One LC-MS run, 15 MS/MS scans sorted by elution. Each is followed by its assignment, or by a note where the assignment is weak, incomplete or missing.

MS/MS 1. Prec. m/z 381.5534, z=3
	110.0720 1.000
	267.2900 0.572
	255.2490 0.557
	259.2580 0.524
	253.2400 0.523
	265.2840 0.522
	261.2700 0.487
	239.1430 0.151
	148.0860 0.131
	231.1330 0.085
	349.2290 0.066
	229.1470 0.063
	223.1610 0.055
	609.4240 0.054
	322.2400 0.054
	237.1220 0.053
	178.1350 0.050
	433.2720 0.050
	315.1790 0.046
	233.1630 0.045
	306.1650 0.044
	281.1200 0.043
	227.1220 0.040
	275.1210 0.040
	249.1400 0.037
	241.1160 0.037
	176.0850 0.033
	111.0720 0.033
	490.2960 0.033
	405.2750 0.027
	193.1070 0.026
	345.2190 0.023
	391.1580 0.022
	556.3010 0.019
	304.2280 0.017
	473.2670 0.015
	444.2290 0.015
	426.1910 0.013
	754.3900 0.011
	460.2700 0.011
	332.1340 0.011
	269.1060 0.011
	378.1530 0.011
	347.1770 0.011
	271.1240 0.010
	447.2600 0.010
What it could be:
1. (+304.21)-QGPLHMR 35%
2. something else 65%
Annotation:
306.1650 y2
556.3010 y4
433.2720 b1
490.2960 b2
426.1910 y3-NH3
347.1770 y6-NH3(2+)
473.2670 b2-NH3
405.2750 a1
110.0720 H immonium

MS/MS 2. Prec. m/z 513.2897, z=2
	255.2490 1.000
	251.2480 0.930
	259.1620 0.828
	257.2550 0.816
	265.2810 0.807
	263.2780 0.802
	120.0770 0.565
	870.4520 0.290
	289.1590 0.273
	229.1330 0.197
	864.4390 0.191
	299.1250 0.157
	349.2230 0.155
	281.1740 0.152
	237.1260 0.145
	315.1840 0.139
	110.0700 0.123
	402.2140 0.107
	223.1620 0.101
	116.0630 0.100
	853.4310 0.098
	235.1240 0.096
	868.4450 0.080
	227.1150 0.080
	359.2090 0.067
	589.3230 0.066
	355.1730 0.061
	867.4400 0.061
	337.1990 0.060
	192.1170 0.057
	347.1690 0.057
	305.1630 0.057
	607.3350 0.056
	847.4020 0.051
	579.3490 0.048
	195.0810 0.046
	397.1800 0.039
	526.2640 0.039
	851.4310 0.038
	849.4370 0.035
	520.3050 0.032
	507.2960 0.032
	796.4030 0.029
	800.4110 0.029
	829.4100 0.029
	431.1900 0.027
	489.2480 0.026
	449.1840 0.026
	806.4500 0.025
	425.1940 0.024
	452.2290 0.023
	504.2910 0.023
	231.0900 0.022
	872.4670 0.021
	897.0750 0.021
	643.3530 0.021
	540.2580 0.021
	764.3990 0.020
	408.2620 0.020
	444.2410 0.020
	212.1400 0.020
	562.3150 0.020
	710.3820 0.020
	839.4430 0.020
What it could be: no peptide assigned

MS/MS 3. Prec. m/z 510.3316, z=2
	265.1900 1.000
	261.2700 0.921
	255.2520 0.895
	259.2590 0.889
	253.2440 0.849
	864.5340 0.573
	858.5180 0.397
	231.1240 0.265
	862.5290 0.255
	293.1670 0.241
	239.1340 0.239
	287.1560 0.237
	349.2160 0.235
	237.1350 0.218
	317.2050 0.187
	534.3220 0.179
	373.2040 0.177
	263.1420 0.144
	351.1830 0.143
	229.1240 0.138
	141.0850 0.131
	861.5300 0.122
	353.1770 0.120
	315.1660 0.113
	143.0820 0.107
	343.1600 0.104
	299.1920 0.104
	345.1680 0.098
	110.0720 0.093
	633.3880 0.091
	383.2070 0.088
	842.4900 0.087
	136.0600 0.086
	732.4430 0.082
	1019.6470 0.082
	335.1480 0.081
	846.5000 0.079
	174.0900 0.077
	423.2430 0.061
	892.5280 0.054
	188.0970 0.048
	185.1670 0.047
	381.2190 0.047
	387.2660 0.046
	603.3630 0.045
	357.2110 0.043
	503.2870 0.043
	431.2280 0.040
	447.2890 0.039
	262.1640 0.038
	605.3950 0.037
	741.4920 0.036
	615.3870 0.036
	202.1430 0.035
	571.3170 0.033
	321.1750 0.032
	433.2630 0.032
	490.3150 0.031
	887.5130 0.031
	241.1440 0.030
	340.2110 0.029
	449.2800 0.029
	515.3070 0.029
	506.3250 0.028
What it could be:
1. (+304.21)-AASVVIR 30%
2. something else 70%
Annotation:
387.2660 y3
447.2890 b2
534.3220 b3
633.3880 b4
732.4430 b5
615.3870 b4-H2O
506.3250 a3
605.3950 a4
1019.6470 parent

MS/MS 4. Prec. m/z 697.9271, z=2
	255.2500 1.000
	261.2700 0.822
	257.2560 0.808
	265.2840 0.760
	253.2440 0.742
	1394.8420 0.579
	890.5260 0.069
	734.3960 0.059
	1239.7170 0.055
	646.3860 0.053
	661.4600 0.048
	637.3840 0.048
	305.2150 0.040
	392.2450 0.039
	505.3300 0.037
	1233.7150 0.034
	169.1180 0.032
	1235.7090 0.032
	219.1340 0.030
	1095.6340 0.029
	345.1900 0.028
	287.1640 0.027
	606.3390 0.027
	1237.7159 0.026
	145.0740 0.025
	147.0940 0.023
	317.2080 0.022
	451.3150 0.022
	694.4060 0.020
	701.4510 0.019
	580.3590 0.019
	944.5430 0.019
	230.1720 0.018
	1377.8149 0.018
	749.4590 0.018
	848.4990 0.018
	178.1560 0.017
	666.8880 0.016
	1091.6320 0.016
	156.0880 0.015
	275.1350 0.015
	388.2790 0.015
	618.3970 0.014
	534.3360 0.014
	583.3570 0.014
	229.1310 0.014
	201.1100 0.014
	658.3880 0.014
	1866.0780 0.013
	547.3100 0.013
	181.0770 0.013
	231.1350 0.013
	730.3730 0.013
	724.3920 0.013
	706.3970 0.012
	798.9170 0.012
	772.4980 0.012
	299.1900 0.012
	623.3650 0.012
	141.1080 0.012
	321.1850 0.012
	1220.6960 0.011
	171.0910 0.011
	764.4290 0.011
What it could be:
1. (+304.21)-SIPVNEK(+304.21) 50%
2. something else 50%
Annotation:
451.3150 y1
580.3590 y2
694.4060 y3
890.5260 y5
392.2450 b1
505.3300 b2
701.4510 b4
944.5430 b6
1394.8420 parent
305.2150 tag ion

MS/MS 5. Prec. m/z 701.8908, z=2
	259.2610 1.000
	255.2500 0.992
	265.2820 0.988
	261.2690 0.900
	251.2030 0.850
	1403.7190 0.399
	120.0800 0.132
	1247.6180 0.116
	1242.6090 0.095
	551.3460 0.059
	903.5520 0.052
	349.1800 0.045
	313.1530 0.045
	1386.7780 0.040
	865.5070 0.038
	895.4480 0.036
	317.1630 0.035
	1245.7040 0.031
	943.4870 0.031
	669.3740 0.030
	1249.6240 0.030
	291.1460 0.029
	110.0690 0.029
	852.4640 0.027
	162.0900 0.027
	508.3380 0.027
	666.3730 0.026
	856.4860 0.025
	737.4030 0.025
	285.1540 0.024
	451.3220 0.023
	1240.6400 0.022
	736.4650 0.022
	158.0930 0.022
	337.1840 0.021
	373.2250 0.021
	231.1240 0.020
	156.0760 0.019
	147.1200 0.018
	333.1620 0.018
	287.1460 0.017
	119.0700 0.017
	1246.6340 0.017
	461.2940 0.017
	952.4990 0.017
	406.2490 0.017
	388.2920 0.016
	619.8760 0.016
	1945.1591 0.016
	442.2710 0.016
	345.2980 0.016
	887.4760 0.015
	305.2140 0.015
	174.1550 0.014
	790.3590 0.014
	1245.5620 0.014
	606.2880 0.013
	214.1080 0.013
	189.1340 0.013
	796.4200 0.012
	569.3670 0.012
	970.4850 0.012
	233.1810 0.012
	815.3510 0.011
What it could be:
1. (+304.21)-FVDNDGK(+304.21) 30%
2. something else 70%
Annotation:
451.3220 y1
508.3380 y2
737.4030 y4
551.3460 b2
666.3730 b3
895.4480 b5
120.0800 F immonium
305.2140 tag ion

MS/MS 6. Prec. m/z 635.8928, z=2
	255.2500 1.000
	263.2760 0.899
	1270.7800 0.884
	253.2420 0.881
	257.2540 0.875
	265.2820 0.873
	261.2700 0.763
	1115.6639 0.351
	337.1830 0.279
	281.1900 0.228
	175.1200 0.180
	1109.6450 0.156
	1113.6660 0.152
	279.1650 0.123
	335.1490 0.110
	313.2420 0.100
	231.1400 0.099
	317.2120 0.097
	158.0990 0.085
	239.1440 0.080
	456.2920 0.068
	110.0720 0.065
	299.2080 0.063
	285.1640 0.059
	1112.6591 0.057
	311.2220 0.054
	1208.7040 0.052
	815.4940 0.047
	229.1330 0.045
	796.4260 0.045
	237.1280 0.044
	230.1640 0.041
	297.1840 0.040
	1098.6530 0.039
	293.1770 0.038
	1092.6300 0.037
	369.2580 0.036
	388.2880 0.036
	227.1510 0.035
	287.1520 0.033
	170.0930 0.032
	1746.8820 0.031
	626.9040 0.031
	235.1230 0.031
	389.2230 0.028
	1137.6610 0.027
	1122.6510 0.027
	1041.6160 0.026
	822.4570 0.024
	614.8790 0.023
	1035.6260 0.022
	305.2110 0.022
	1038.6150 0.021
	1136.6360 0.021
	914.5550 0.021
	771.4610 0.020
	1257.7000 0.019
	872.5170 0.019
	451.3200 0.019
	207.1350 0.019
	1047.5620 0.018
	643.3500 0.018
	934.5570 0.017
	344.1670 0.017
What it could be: not identified

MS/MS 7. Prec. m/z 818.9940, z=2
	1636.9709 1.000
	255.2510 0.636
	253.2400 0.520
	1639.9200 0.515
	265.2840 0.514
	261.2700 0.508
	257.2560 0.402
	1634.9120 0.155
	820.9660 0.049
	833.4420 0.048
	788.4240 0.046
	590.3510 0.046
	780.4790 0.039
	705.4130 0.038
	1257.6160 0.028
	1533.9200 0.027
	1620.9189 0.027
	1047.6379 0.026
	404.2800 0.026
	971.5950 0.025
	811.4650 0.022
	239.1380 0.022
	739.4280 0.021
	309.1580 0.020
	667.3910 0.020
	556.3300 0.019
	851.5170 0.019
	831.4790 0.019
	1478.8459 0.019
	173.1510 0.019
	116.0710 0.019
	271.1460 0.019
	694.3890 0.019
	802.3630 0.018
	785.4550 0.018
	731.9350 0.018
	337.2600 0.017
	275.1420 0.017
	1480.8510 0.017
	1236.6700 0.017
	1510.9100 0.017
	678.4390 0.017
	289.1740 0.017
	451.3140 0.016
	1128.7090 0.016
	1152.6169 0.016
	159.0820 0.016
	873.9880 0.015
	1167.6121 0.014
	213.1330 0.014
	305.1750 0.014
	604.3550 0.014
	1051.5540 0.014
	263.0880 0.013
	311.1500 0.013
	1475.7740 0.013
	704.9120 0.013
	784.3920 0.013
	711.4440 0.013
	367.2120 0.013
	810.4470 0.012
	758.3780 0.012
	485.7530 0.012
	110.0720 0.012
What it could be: unassigned

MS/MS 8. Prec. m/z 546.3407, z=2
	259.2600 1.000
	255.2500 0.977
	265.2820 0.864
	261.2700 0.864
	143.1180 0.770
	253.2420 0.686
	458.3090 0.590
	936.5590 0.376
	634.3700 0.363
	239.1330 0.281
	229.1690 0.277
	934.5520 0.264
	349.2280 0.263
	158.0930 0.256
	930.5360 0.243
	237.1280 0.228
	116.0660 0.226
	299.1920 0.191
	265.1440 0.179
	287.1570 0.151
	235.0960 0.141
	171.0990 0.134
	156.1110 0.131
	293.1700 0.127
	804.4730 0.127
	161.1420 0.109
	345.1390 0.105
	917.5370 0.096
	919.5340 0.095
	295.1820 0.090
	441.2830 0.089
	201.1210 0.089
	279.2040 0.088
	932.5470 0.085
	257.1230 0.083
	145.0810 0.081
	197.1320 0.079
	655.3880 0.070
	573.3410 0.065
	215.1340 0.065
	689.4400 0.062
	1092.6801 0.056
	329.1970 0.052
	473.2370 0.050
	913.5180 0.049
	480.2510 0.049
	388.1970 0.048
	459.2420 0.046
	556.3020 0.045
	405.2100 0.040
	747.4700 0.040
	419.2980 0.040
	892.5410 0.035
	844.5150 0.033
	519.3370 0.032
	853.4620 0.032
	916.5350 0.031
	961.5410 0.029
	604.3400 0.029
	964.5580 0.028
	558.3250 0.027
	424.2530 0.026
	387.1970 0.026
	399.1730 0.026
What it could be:
1. (+304.21)-LTDIGIR 30%
2. something else 70%
Annotation:
458.3090 y4
573.3410 y5
519.3370 b2
634.3700 b3
747.4700 b4
804.4730 b5
158.0930 y1-NH3
441.2830 y4-NH3
556.3020 y5-NH3

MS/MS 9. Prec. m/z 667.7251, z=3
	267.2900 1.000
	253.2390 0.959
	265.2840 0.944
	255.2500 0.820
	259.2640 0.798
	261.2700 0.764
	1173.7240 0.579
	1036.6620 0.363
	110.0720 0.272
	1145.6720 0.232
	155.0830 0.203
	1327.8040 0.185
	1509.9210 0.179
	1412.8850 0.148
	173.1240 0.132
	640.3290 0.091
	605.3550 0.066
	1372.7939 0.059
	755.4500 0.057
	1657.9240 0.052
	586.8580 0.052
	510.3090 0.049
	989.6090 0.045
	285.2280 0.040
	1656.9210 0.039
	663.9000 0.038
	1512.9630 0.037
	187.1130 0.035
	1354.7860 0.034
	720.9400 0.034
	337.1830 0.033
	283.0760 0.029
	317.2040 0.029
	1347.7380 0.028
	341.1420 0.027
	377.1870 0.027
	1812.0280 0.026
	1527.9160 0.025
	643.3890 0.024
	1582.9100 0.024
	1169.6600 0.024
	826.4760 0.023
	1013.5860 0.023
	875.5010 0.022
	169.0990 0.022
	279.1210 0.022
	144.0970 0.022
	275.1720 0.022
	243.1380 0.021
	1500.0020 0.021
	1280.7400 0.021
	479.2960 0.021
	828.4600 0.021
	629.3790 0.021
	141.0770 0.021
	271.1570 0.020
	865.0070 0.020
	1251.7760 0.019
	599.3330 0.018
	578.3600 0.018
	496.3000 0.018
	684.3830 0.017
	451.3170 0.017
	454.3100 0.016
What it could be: no reliable match

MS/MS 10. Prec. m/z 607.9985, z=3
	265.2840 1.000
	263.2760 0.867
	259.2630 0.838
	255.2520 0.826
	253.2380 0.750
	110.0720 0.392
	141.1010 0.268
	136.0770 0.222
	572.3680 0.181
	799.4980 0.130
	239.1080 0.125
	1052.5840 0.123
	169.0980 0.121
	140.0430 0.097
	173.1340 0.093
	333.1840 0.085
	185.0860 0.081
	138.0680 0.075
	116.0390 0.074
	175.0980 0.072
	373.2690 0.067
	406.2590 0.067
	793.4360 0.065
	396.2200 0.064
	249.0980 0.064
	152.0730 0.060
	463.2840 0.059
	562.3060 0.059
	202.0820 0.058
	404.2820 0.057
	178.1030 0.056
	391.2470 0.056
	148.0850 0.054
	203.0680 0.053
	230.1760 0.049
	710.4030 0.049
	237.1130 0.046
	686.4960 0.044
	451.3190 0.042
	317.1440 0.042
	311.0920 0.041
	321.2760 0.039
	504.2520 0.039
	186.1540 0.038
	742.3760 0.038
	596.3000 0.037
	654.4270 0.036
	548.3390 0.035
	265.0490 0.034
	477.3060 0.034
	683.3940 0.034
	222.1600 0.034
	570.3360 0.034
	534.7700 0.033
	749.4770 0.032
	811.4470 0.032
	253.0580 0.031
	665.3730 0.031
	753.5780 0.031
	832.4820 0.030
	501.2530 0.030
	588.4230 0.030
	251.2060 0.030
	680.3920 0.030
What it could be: no peptide assigned

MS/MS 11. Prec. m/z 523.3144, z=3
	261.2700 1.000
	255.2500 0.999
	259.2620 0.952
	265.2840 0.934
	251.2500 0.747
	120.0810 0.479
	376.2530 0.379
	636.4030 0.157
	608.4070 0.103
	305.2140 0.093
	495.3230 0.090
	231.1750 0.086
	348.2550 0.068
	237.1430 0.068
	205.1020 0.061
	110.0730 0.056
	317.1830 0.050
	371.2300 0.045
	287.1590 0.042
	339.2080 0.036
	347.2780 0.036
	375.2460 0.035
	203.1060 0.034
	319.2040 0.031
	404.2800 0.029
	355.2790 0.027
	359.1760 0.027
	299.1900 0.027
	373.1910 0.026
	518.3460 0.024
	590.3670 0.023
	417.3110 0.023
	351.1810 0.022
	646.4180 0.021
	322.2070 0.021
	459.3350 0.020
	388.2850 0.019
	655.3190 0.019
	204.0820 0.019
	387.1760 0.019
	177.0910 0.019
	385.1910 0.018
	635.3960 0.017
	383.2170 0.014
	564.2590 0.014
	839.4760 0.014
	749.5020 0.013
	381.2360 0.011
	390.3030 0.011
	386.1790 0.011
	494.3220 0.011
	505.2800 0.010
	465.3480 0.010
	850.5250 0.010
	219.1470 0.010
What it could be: no reliable match

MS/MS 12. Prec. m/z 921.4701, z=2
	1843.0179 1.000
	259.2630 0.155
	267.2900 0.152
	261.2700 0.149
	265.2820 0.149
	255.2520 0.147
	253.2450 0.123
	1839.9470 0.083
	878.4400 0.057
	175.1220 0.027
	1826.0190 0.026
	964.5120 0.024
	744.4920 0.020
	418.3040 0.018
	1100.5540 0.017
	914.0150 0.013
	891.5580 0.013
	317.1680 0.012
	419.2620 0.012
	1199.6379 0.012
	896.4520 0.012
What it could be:
1. (+304.21)-LWSASDPLYTNDR 80%
2. something else 20%
Annotation:
175.1220 y1
878.4400 y7
418.3040 b1
964.5120 b6

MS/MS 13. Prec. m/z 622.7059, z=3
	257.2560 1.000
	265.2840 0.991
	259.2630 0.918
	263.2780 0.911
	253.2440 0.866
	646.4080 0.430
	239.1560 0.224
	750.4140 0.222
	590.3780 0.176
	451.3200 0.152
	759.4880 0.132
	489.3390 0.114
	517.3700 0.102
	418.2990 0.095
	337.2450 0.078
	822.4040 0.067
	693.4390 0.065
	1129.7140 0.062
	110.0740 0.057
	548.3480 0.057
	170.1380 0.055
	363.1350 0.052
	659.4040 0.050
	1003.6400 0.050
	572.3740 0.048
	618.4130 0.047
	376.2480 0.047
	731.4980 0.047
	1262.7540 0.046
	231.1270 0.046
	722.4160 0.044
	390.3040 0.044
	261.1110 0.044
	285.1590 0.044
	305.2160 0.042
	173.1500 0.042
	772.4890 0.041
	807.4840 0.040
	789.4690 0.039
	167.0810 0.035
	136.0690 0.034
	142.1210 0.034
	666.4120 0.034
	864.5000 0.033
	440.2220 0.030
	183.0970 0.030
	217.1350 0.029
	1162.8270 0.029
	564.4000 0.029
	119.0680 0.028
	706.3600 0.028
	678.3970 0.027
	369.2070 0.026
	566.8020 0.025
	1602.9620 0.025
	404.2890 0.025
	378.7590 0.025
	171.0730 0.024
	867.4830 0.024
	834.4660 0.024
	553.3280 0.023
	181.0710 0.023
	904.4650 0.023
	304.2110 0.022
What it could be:
1. (+304.21)-ALTC(+57.02)IPVNELK(+304.21) 90%
Monoisotopic mass: 1865.0942 Da | Mass error: +0.9 ppm | Share of listed intensity explained: 12%
Annotation:
451.3200 y1
564.4000 y2
693.4390 y3
807.4840 y4
376.2480 b1
489.3390 b2
590.3780 b3
750.4140 b4
789.4690 y4-H2O
572.3740 b3-H2O
722.4160 a4

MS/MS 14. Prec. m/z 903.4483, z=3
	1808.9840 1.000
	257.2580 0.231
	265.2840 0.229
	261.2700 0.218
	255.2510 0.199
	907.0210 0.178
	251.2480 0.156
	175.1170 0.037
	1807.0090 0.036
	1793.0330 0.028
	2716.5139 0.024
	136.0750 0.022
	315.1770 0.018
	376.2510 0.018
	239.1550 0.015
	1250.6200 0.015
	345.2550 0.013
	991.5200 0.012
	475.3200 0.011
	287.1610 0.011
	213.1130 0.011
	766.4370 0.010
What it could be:
1. (+304.21)-GC(+57.02)LENIQEALGSSASSSAPC(+57.02)LPR 60%
2. something else 40%
Annotation:
175.1170 y1
991.5200 b6

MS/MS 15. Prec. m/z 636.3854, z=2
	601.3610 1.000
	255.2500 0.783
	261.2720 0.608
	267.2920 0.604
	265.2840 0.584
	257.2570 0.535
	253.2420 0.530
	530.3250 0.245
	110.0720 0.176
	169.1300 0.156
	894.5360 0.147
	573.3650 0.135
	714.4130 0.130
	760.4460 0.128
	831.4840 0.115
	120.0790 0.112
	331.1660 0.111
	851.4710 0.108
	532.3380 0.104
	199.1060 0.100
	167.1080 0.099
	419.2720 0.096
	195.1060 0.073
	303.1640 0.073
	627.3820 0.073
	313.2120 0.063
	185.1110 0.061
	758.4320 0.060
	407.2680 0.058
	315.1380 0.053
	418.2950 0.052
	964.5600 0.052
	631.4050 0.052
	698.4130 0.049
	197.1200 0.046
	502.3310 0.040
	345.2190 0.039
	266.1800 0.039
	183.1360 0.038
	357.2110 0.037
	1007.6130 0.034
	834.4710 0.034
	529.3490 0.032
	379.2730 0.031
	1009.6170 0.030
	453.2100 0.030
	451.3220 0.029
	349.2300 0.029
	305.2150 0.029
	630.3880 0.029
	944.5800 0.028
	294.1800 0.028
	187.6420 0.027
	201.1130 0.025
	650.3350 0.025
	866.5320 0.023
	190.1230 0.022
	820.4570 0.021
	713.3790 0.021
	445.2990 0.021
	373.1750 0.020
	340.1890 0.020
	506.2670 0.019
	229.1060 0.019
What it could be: not identified

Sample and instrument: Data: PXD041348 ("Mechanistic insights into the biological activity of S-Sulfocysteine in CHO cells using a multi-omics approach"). Sample: Cricetulus griseus. Recorded for this sample: run type: fraction series; strain: CHO-K1 GS; material: cells; extract: tryptic peptides, high pH reversed-phase fraction; fraction: fraction 3. enzyme=trypsin. Source instrument: timsTOF Pro.